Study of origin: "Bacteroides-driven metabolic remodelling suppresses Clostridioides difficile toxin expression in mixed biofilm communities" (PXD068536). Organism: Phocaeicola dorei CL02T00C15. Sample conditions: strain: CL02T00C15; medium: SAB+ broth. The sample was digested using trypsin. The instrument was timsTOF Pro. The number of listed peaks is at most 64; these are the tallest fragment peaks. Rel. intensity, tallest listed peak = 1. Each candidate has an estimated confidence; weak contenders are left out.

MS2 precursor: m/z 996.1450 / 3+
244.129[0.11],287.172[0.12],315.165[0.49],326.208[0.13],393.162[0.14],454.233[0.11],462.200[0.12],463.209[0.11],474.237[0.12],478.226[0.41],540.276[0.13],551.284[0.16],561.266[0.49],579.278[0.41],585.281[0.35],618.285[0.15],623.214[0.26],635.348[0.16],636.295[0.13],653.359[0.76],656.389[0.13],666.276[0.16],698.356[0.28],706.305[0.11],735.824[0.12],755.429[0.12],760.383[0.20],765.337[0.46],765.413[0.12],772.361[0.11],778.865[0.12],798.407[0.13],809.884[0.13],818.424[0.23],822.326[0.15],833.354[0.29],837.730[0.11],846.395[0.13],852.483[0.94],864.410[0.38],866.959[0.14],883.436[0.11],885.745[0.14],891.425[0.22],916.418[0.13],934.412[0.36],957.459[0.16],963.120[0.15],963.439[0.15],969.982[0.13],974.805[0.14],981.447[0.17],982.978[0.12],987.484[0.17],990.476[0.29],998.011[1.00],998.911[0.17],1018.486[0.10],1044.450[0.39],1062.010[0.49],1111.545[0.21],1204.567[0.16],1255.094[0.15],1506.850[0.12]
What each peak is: y5 (585.281), y6 +L (698.356), y18++ (982.978), y19++ +A (1018.486), y20++ +S (1062.010), y21++ +V (1111.545), y23++ +GE (1204.567), y24++ +T (1255.094), y28+++ (963.120), b3 +VSG (244.129), b4 +A (315.165), b5 +Y (478.226), b6 +T (579.278), b7 +G (636.295), b8 +E (765.337), b9 +V (864.410), b6-H2O (561.266), b7-H2O (618.285), b9-H2O (846.395), a4 (287.172), a6 (551.284), precursor-CH4SO+++ (974.805), precursor-NH3+++ (990.476)
Peptide: VSGAYTGEVSAEM(ox)VASTGAEYVILGHSER, strong
Chemical formula: C127H200N34O47S
Calculated mass: 2985.4026 Da
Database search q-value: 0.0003
Source protein: Triosephosphate isomerase (tpiA, A0A5M5ZUY7)
Residues: 71-99
Measured neutral mass: 2985.413 Da